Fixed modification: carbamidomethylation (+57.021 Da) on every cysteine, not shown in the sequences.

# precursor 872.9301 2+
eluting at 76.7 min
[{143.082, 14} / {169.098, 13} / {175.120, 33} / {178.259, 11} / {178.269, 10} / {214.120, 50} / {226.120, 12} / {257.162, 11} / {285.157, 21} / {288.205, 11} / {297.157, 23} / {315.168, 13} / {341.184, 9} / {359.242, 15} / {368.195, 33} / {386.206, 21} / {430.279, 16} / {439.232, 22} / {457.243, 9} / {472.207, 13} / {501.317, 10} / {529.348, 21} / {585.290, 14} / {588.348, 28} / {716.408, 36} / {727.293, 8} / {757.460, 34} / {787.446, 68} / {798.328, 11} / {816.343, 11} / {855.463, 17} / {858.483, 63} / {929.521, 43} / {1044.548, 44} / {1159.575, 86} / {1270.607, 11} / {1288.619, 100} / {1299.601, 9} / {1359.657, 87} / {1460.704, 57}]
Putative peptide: AAAATAEDDAAAQSAAAIR [99%]
Mods: none
Formula: C70H117N23O29
Calculated mass: 1743.8388 Da
Mass error: +3.9 ppm
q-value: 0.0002
Measured neutral mass: 1743.846 Da
Order taken from the database: none
Labelled peaks: b2 (143.082); y1 (175.120); b3 (214.120); a4 (257.162); b4 (285.157); y2 (288.205); internal AAAT (315.168); y3 (359.242); b5-18 (368.195); b5 (386.206); y4 (430.279); b6-18 (439.232); b6 (457.243); y5 (501.317); y6 (588.348); y7 (716.408); y8 (787.446); b9-18 (798.328); b9 (816.343); y9 (858.483); y10 (929.521); y11 (1044.548); y12 (1159.575); y13-18 (1270.607); y13 (1288.619); y14 (1359.657); y15 (1460.704)

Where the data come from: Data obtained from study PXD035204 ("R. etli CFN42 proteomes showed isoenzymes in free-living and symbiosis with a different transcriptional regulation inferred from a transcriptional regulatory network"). Species: Rhizobium etli CFN 42. Recorded for this sample: strain: CFN42; material: bacteroids from root nodules; setting: symbiosis with Phaseolus vulgaris; time: 18 days post-inoculation. Peptides were generated by digestion with trypsin. The measurements used LTQ as the mass spectrometer and HCD for fragmentation.